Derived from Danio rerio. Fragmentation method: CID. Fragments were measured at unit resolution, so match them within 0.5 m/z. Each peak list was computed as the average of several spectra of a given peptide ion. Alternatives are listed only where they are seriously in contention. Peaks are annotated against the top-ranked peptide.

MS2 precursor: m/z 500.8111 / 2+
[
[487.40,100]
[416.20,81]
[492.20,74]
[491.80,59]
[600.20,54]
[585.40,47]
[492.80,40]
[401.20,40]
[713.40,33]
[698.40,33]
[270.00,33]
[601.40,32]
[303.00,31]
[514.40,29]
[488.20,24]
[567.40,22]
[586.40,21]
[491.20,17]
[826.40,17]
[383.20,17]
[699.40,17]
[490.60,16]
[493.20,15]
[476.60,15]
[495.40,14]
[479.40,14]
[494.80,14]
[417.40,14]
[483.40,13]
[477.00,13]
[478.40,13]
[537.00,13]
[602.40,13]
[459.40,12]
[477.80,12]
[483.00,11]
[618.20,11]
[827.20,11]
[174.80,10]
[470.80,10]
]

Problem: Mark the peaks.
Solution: y2 = 303.00, y3 = 416.20, y4 = 487.40, y5 = 600.20, y6 = 713.40, b4 = 401.20, b5 = 514.40, b6 = 585.40, b7 = 698.40, b3-H2O = 270.00, b4-H2O = 383.20, b6-H2O = 567.40, b2 or y1 = 174.80, y7 or b8 = 826.40, p-H2O 2+ = 491.80, y3 13C = 417.40, y4 13C = 488.20, b6 13C = 586.40, b7 13C = 699.40

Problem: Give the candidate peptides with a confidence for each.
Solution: SSLLLALQR (0.99)